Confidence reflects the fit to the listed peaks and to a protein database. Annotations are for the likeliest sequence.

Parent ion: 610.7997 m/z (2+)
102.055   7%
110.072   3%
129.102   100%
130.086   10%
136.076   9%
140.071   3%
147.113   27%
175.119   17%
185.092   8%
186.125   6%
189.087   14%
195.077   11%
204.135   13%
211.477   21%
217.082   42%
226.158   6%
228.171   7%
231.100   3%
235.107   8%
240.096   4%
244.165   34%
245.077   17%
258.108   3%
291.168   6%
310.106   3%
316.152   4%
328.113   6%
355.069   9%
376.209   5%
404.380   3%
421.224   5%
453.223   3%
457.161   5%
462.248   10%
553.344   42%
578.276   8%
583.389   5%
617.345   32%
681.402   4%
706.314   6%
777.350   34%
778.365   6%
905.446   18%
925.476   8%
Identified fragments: 175.119 -> y1, 462.248 -> y3, 706.314 -> y5, 777.350 -> y6, 905.446 -> y7, 453.223 -> y7++, 217.082 -> b2, 316.152 -> b3, 189.087 -> a2, 102.055 -> imm E
Putative peptide: SEVKAEDTWR
Probability correct: 0.99
Precursor error: +1.3 ppm | Intensity explained: 26% | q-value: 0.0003 | Organism: Bacillus subtilis | Residues the ladder does not order: S1-E2, E6-D7, T8-W9

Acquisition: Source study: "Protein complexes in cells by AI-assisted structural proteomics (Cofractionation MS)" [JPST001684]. Organism of origin: Bacillus subtilis subsp. subtilis str. 168. Conditions of this sample: strain: 168. Peptides were generated by digestion with trypsin. Which instrument? Q Exactive.